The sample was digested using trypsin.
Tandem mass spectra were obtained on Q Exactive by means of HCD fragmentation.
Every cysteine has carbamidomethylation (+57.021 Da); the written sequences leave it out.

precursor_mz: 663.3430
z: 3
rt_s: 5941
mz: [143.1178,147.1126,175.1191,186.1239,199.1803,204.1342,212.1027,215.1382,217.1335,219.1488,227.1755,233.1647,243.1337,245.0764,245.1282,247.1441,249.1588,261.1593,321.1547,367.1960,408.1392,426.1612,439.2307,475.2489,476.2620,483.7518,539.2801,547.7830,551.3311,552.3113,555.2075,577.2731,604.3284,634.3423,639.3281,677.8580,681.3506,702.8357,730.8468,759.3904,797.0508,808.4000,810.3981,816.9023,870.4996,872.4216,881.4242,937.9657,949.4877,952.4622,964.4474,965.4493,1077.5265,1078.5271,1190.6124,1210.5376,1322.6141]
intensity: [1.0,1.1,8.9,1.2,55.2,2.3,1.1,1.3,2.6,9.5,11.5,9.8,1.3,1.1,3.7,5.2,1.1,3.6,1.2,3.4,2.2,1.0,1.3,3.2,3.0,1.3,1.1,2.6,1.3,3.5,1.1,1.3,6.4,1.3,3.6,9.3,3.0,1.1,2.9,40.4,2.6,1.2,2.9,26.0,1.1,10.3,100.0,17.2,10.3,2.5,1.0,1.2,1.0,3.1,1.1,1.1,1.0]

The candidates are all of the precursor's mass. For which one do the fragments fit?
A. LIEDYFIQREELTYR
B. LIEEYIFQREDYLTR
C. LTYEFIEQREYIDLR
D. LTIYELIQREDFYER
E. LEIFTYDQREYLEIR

It's A: LIEDYFIQREELTYR.

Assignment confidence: 0.99
Explained peaks:
175.1191	y1
439.2307	y3
552.3113	y4
681.3506	y5
810.3981	y6
483.7518	y7++
547.7830	y8++
604.3284	y9++
677.8580	y10++
759.3904	y11++
816.9023	y12++
881.4242	y13++
937.9657	y14++
227.1755	b2
321.1547	y2-NH3
1077.5265	y8-NH3
1190.6124	y9-NH3
872.4216	y13-H2O++
199.1803	a2
215.1382	LT internal
233.1647	FI-CO internal
243.1337	IE internal
245.0764	ED internal
261.1593	FI internal
408.1392	EDY internal
555.2075	EDYF internal